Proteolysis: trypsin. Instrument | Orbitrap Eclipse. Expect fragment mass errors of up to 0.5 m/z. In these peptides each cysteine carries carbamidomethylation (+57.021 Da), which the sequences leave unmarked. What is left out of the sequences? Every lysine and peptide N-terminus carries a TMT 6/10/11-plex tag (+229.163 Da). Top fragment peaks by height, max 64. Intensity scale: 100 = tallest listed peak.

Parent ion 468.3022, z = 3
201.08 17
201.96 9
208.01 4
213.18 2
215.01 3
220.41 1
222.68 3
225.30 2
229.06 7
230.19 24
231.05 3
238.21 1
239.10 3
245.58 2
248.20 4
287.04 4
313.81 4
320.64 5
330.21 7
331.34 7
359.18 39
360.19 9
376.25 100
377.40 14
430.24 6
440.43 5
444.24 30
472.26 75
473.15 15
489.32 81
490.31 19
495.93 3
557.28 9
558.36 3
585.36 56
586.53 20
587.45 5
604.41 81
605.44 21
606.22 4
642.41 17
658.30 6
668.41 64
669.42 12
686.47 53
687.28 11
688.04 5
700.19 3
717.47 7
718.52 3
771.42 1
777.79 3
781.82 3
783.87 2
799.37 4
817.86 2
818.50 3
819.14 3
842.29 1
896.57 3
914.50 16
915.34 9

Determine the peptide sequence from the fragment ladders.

Neutral mass 1401.885 Da (precursor m/z 468.3022, 3+).

y series | from C-terminus | start H2O + H+ (19.018):
y1 376.25: +357.23 = K(+229.16)
y2 489.32: +113.07 = L/I
y3 604.41: +115.09 = D
y4 717.47: +113.06 = L/I
y5 818.50: +101.03 = T
Last y ion to MH+: 584.39 = a gap, not read here

Beginning at a proton (1.007), read the b ions from the N-terminus:
b2 472.26: +471.25 = perhaps E + L/I, or N + Q, after taking off the terminal +229.16 (order unknown)
b3 585.36: +113.10 = L/I
b4 686.47: +101.11 = T
b6 914.50: +228.03 = perhaps D + L/I, or E + V, or M + P, or N + N (order unknown)
From the last b ion to the whole peptide (MH+, less water): 470.38 = perhaps K(+229.16) + L/I (order unknown)

What the steps support is <gap 471.25>LTLDLK; they leave the rest open. Leu and Ile weigh the same, so both are written L.

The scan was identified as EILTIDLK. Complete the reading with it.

Gap 471.25 -> [+229.1629]-EI (471.290)
Its calculated mass is 1401.885 Da, and the precursor gives 1401.885.

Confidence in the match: very strong
Interpreted peaks:
376.25: y1
489.32: y2
604.41: y3
717.47: y4
818.50: y5
472.26: b2
585.36: b3
686.47: b4
914.50: b6
668.41: b4-H2O
444.24: a2
557.28: a3
359.18: b1 or y4++
377.40: y1 iso1
473.15: b2 iso1
490.31: y2 iso1
586.53: b3 iso1
605.44: y3 iso1
669.42: b4-H2O iso1
687.28: b4 iso1
718.52: y4 iso1
915.34: b6 iso1